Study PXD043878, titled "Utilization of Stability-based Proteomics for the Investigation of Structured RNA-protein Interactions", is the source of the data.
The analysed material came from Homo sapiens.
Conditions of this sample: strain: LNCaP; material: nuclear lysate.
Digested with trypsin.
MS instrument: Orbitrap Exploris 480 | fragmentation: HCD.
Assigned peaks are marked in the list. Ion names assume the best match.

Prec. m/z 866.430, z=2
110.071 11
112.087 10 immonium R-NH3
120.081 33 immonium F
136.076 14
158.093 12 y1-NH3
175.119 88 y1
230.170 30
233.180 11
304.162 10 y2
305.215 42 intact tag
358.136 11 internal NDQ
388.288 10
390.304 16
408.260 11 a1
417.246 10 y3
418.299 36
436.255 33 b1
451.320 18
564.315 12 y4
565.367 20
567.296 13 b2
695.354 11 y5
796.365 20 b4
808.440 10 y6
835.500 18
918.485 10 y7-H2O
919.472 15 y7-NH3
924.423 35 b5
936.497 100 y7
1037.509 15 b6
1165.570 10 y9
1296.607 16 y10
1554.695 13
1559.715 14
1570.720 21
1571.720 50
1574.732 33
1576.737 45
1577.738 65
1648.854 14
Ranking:
1) (+304.21)-MMNDQLMFLER, probability 0.99
Modifications: a TMTpro tag on the N-terminus | Monoisotopic mass: 1730.8479 Da | Intensity explained: 54% | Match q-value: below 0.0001 | Measured neutral mass: 1730.845 Da